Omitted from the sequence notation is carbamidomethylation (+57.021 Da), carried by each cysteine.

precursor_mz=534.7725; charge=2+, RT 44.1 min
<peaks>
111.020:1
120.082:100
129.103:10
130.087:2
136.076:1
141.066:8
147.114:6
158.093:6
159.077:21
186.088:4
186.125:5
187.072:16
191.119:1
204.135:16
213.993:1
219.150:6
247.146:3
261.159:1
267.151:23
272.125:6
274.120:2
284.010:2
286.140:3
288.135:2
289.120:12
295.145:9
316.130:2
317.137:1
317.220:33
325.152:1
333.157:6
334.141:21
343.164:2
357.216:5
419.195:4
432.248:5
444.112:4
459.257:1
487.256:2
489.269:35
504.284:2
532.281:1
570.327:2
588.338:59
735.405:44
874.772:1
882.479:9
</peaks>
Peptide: N[Deamidated]AFFVGDLGK [confident, 99%]
Molecular formula: C50H73N11O15
Precursor error: +1.6 ppm
Share of listed intensity explained: 87%
Protein: Antizyme inhibitor 1 (AZIN1, O14977)
Position in protein: 38-47
Residues whose order the peaks leave open: N1-A2
Annotation:
<peaks>
111.020:1 (?)
120.082:100 (imm F)
129.103:10 (y1-18)
130.087:2 (y1-17)
136.076:1 (?)
141.066:8 (?)
147.114:6 (y1)
158.093:6 (?)
159.077:21 (a2)
186.088:4 (?)
186.125:5 (y2-18)
187.072:16 (b2)
191.119:1 (?)
204.135:16 (y2)
213.993:1 (?)
219.150:6 (internal-FV-28)
247.146:3 (internal-FV)
261.159:1 (?)
267.151:23 (internal-FF-28)
272.125:6 (internal-VGD)
274.120:2 (?)
284.010:2 (?)
286.140:3 (internal-GDL)
288.135:2 (?)
289.120:12 (?)
295.145:9 (internal-FF)
316.130:2 (b3-18)
317.137:1 (?)
317.220:33 (y3)
325.152:1 (?)
333.157:6 (?)
334.141:21 (b3)
343.164:2 (internal-GDLG)
357.216:5 (?)
419.195:4 (internal-FVGD)
432.248:5 (y4)
444.112:4 (?)
459.257:1 (?)
487.256:2 (?)
489.269:35 (y5)
504.284:2 (?)
532.281:1 (?)
570.327:2 (y6-18)
588.338:59 (y6)
735.405:44 (y7)
874.772:1 (?)
882.479:9 (y8)
</peaks>

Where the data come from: Sample organism: Homo sapiens. Digested with trypsin. Fragmentation technique: HCD.